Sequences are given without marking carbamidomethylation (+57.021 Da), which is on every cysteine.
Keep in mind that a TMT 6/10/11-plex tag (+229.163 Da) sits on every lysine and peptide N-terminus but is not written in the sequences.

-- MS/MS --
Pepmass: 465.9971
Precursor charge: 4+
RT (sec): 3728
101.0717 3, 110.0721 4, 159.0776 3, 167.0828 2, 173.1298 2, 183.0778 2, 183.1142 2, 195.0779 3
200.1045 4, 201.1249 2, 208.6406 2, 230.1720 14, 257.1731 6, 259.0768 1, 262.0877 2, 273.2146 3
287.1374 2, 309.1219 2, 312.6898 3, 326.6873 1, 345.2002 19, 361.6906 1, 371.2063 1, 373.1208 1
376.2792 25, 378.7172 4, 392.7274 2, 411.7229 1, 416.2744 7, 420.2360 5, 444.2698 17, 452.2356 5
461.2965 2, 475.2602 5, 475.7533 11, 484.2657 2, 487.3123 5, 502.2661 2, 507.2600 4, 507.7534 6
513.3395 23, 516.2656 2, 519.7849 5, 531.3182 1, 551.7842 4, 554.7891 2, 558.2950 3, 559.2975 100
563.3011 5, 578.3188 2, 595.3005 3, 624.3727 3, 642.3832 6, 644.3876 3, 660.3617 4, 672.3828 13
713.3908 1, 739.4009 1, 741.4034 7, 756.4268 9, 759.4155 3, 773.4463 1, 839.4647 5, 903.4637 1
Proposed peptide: DVDLSAQM(+15.99)NEHK
Assignment confidence: 0.99
Chemical formula: C72[13C]8H131N19[15N]2O27S
Monoisotopic mass: 1859.9453 Da
Cleavages seen: 11 of 11
Precursor neutral mass: 1859.959 Da
Stretches of unproven order: none
Assigned peaks: immonium Q 101.0717; immonium H 110.0721; SA internal 159.0776; LS-CO internal 173.1298; LS-H2O internal 183.1142; AQ internal 200.1045; LS internal 201.1249; intact tag 230.1720; y2++ 257.1731; M(+15.99)N internal 262.0877; SAQ internal 287.1374; y3-H2O++ 312.6898; b1 345.2002; y1 376.2792; y4++ 378.7172; a2 416.2744; y5-CH4SO++ 420.2360; b2 444.2698; y5++ 452.2356; y6-CH4SO++ 484.2657; y6-H2O++ 507.2600; y6-NH3++ 507.7534; y2 513.3395; y6++ 516.2656; y7-CH4SO++ 519.7849; y7++ 551.7842; b3 559.2975; y8-CH4SO++ 563.3011; y8++ 595.3005; y3-H2O 624.3727; y3 642.3832; a4 644.3876; b4 672.3828; y4-NH3 739.4009; b5-H2O 741.4034; y4 756.4268; b5 759.4155; y5-CH4SO 839.4647; y5 903.4637

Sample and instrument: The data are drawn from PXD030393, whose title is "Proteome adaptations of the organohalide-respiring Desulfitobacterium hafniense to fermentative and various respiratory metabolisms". Origin (species): Desulfitobacterium hafniense DCB-2. The sample: strain: DCB-2; material: cells; extract: OFF-Gel peptide fraction; fraction: 02. The digesting enzyme was trypsin. Acquisition details: instrument Orbitrap Fusion Lumos, fragmentation HCD.